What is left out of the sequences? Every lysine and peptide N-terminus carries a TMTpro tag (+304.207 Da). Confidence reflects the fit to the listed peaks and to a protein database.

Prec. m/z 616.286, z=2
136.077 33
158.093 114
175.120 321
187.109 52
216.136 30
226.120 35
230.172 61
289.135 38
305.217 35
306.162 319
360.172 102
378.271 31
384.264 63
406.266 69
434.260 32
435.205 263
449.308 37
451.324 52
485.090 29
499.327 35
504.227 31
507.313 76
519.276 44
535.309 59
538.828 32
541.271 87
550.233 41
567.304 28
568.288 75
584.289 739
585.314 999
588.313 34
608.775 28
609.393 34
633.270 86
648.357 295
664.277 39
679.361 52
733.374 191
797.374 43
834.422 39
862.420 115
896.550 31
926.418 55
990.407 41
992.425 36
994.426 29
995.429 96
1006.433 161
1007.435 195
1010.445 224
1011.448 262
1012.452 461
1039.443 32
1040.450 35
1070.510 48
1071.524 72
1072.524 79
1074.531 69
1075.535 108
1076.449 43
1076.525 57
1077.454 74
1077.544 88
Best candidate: TEM(ox)DEMR
Conf.: confident, 99%
Close rivals: nothing close
Modifications: oxidation on M3
Chemical formula: C42[13C]7H83N11[15N]2O19S2
Calculated monoisotopic mass: 1230.5545 Da
Explained intensity: 37%
Bonds covered: 6 of 6
Neutral mass: 1230.557 Da
Order not fixed by the main ion series: none
Ions assigned: y1-NH3 158.093; y1 175.120; y2-NH3 289.135; tag ion 305.217; y2 306.162; a1 378.271; b1 406.266; y3 435.205; a2 507.313; b2 535.309; y4 550.233; p-CH4SO++ 584.289; y5-CH4SO 633.270; b4-CH4SO 733.374; b4 797.374; b5-CH4SO 862.420; b5 926.418; b6-H2O 1039.443; b6-H2O iso1 1040.450

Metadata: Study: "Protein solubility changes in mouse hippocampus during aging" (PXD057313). Origin (species): Mus musculus. Enzyme: trypsin. Mass spectrometer: Orbitrap Exploris 480. Fragmentation method: HCD.